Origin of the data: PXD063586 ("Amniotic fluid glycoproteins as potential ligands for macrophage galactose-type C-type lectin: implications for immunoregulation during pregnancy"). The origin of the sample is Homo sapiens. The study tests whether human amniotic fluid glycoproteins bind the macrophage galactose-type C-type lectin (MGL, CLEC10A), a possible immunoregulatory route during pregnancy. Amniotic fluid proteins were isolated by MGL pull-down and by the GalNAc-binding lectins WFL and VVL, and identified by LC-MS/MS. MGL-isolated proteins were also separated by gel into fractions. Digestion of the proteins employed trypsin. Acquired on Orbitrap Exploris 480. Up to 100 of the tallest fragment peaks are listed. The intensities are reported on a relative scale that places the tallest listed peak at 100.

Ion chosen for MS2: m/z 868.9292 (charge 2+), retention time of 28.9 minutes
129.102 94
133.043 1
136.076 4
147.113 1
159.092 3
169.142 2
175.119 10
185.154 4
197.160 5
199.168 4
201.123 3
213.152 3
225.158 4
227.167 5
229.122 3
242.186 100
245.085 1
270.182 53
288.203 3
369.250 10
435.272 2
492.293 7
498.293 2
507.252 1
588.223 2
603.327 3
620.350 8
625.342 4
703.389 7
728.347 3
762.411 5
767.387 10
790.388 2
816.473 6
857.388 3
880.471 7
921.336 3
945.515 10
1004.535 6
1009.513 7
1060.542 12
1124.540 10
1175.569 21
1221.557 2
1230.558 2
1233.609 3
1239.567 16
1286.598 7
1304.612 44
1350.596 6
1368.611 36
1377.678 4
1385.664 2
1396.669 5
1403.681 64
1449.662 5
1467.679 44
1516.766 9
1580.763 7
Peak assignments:
ion	m/z
a1	129.102
y1	175.119
a2	242.186
b2	270.182
y2	288.203
b3	369.250
y3	435.272
y4	492.293
b4	498.293
y5-17	603.327
y5	620.350
y6-64	703.389
b6	728.347
y6	767.387
y7-64	816.473
b7	857.388
y7	880.471
y8-64	945.515
y8	1009.513
y9-64	1060.542
y9	1124.540
y10-64	1175.569
y10-18	1221.557
y10	1239.567
y11-64	1304.612
y11-18	1350.596
y11	1368.611
b12-64	1385.664
y12-64	1403.681
b12	1449.662
y12	1467.679
y13-64	1516.766
y13	1580.763
Possible identities:
#1 [Carbamidomethyl]-VLVEDDEIM[Oxidation]QGFIR	fairly confident, 85%
PTMs: carbamidomethylation on the N-terminus and oxidation on M9; Molecular formula: C75H121N19O26S; Calculated mass: 1735.8451 Da; Intensity explained: 88%; Bonds covered: 13 of 13; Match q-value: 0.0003; Source protein: Glycodelin (PAEP, P09466); Position in protein: 143-156; Organism: Homo sapiens; Stretches of unproven order: none